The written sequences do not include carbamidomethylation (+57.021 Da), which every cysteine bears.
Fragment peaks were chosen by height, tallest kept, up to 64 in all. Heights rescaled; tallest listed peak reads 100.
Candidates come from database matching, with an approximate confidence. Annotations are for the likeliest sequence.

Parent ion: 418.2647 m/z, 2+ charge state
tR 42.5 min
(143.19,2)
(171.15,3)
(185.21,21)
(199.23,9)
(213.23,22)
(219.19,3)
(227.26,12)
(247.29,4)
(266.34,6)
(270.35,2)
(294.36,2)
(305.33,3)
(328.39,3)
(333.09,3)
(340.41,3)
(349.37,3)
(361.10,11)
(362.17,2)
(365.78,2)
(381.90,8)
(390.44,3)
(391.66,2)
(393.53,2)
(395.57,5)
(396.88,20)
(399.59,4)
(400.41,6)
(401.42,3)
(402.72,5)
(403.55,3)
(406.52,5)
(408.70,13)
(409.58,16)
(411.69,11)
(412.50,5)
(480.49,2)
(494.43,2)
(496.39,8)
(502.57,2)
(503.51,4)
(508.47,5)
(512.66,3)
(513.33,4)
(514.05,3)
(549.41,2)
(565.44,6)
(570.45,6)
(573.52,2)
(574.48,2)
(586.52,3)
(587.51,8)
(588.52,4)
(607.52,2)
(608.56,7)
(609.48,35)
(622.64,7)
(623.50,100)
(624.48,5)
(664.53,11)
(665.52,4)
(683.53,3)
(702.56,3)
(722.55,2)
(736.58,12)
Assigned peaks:
a2: 185.21
b2: 213.23
y2: 266.34
b3: 328.39
parent-H2O++: 409.58
y4: 508.47
b5: 570.45
y5: 623.50
y5 isotope: 624.48
b6: 683.53
y6: 736.58
Assignment: VLDLELK(+6) [high]
PTMs: a heavy SILAC label on K7
Backbone bonds with an ion: 5 of 6
From protein: Annexin A1 (ANXA1, P04083)
Organism: Homo sapiens
Neutral mass: 834.515 Da

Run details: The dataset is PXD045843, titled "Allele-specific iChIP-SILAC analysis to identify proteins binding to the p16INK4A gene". The material is from Homo sapiens. Sample conditions: strain: HCT116; material: cells; treatment: anti-FLAG immunoprecipitation (iChIP of p16INK4A locus). Proteins were digested with trypsin. The measurements used LTQ Orbitrap Velos as the mass spectrometer and CID for fragmentation. MS2 resolution: low (0.5 m/z tolerance).